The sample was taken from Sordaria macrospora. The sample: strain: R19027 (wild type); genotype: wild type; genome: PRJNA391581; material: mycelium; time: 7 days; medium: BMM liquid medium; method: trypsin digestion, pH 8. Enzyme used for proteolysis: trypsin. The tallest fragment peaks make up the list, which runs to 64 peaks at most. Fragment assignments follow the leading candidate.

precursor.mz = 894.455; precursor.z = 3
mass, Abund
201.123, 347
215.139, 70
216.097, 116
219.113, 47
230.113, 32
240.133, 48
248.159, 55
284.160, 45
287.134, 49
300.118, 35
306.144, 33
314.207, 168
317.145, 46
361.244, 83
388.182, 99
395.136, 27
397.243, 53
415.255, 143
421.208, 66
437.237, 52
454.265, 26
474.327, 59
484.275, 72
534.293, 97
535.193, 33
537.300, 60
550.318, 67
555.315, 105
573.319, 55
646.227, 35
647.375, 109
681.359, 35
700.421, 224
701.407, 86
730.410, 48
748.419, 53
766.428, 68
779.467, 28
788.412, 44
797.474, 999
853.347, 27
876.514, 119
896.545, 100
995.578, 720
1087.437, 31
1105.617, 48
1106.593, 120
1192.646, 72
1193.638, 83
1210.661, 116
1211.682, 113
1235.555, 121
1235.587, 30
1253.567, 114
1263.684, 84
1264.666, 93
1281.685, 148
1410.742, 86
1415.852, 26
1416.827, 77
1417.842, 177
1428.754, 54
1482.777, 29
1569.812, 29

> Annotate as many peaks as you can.
248.159  y2 +TK
361.244  y3 +L
474.327  y4 +I
700.421  y6 +PE
797.474  y7 +P
995.578  y9 +TP
1210.661  y11 +SQ
1281.685  y12 +A
1428.754  y13 +F
201.123  b2 +SL
314.207  b3 +L
415.255  b4 +T
573.319  b6 +SA
788.412  b8 +QS
1253.567  b12
779.467  y7-H2O
876.514  y8-H2O
1105.617  y10-H2O
1106.593  y10-NH3
1192.646  y11-H2O
1193.638  y11-NH3
1263.684  y12-H2O
1264.666  y12-NH3
1410.742  y13-H2O
1482.777  y14-NH3
1569.812  y15-NH3
397.243  b4-H2O
484.275  b5-H2O
555.315  b6-H2O
215.139  int(LT)
216.097  int(QS)
219.113  int(AF)
230.113  int(QT)
287.134  int(SAQ)
306.144  int(SAF)
317.145  int(SQT)
388.182  int(TSAQ)
395.136  int(SFC[+57.0215])
421.208  int(PPPE)
437.237  int(PPEI)
534.293  int(PPPEI)
550.318  int(PPEIL)
647.375  int(PPPEIL)

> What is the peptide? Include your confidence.
SLLTSAQSFC[+57.0215]SAFASQTPPPEILTK
Probability: 99%

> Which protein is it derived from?
Uncharacterized protein (SMACR_01951, A0A8S8ZGL8), residues 8 to 32.

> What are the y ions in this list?
y2, y3, y4, y6, y7, y9, y11, y12 and y13.